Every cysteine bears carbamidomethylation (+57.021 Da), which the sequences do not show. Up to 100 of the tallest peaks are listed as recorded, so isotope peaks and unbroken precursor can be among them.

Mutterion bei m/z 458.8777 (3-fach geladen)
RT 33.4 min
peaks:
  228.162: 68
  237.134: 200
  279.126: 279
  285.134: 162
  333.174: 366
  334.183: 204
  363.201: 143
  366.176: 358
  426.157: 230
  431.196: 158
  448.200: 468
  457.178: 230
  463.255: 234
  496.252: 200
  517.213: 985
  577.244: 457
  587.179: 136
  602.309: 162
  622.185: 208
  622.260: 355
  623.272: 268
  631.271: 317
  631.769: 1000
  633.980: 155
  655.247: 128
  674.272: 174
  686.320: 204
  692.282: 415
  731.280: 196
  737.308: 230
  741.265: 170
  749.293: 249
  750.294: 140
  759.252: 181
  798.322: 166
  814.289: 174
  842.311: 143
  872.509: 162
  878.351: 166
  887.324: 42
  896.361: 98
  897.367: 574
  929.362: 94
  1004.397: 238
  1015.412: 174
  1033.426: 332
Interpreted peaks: {"517.213": "y9^2", "448.200": "y4", "577.244": "y5", "692.282": "y6", "333.174": "y3", "366.176": "int EVH", "622.260": "y11-H2O^2", "1033.426": "y9", "631.271": "y11^2", "749.293": "y7", "237.134": "int VH", "731.280": "y7-H2O", "674.272": "y6-H2O", "1015.412": "y9-H2O", "878.351": "y8-H2O", "285.134": "int HF", "750.294": "y7 M+1", "896.361": "y8"}
Putative IDs:
* IEVHFGDEN(deam)GEK: 99%
Modifications: deamidation on N9
Elemental formula: C59H87N15O23
Share of listed intensity explained: 48%
Cleavages seen: 8 of 11
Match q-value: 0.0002

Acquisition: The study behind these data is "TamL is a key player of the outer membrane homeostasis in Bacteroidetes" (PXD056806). Sample species: Flavobacterium johnsoniae. Sample conditions: medium: CYE medium. Peptides were produced with trypsin as the protease. Instrument: timsTOF Pro.